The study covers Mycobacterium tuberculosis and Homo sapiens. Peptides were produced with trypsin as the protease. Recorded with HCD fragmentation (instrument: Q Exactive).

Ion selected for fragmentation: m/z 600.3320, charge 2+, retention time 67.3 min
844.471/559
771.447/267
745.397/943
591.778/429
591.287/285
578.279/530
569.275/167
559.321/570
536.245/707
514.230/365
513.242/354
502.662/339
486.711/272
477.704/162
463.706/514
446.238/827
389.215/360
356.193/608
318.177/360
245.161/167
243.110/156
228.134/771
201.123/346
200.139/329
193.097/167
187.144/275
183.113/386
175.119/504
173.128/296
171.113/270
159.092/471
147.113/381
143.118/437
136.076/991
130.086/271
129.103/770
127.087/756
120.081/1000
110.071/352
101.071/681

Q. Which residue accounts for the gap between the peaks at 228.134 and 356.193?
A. Delta = 128.059; match: glutamine (Q) (residue mass 128.059).

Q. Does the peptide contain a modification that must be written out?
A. Nope.

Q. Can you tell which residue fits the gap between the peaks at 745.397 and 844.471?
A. Taking the difference yields 99.074, in agreement with valine (V), residue mass 99.068.

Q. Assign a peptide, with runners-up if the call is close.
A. {"AGVQVWLGANGK": "99%"}

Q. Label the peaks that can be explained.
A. 101.071 a2; 129.103 y1-H2O; 130.086 y1-NH3; 147.113 y1; 159.092 imm. W; 200.139 a3; 228.134 b3; 243.110 internal GAN; 318.177 y3; 356.193 b4; 389.215 y4; 446.238 y5; 559.321 y6; 745.397 y7; 844.471 y8

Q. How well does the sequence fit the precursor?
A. We calculate m/z 600.3302, so the error is +3.0 ppm.

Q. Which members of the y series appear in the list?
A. y1, y3, y4, y5, y6, y7 and y8.

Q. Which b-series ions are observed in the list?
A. b3 and b4.